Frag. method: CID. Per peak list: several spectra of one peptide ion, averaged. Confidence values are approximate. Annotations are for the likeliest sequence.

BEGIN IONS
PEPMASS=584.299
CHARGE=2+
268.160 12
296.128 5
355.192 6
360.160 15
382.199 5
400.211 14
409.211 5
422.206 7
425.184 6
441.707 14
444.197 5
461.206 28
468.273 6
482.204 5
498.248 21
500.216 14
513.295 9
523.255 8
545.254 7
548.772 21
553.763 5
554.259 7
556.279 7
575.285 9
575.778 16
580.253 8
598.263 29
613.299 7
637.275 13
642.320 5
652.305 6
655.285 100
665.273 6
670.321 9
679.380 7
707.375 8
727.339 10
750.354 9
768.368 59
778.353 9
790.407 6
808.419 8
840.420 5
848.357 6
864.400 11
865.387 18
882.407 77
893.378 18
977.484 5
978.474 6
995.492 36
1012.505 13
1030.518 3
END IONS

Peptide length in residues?
Residues: 11.

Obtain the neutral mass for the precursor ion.
First m/z − 1.00728, then × 2: 1166.583 Da.

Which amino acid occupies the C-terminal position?
Residue: histidine (H).

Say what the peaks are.
- 360.160: y3
- 461.206: y4
- 598.263: y5
- 655.285: y6
- 768.368: y7
- 882.407: y8
- 441.707: y8(2+)
- 995.492: y9
- 498.248: y9(2+)
- 548.772: y10(2+)
- 400.211: b4
- 513.295: b5
- 707.375: b7
- 808.419: b8
- 1012.505: b10
- 580.253: y5-H2O
- 637.275: y6-H2O
- 750.354: y7-H2O
- 864.400: y8-H2O
- 865.387: y8-NH3
- 977.484: y9-H2O
- 268.160: b3-H2O
- 382.199: b4-H2O
- 790.407: b8-H2O
- 679.380: a7
- 575.285: precursor-H2O(2+)
- 575.778: precursor-NH3(2+)
- 296.128: GHT internal
- 409.211: LGHT internal
- 422.206: NLGH internal

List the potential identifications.
ATLNLGHTFGH
Reliability: firm, 99%
Runners-up: n/a